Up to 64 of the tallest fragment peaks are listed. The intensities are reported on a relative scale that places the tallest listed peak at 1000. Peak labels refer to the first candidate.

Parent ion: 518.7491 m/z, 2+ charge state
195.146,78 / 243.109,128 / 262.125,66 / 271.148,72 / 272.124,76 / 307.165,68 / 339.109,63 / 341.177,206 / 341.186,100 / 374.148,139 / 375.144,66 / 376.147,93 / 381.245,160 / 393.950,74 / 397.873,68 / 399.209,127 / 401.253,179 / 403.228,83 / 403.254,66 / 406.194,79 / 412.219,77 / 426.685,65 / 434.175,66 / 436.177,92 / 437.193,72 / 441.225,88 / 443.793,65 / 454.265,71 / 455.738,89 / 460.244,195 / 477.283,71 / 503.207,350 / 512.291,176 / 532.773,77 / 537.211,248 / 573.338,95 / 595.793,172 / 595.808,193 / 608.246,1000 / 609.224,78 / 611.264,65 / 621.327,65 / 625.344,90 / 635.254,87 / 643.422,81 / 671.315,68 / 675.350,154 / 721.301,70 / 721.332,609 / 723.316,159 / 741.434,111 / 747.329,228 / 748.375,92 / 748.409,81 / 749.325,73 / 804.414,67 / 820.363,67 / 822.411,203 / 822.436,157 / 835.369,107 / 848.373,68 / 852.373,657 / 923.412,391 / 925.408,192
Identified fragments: 608.25 y5, 852.37 y7, 721.33 y6, 923.41 y8, 503.21 int(AYMH), 537.21 y4, 374.15 y3, 243.11 y2, 426.69 y7^2
Top candidate: IAMIAYMHS (confidence 0.99)
Mods: none
Molecular formula: C46H73N11O12S2
Calculated mass: 1035.4882 Da
Matched intensity: 39%
Bond coverage: 7 of 8
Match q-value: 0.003
Protein match: Cytochrome c2 (CCNA_03030, A0A0H3CC26)
Location: 162-170
Organism: Caulobacter vibrioides
Observed mass: 1035.484 Da
Stretches of unproven order: H8-S9

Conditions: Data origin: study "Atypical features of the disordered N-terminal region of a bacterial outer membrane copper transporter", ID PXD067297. This one is from Caulobacter vibrioides NA1000. Recorded for this sample: strain: NA1000; medium: PYE. Digest: trypsin. The measurements were made on timsTOF Pro.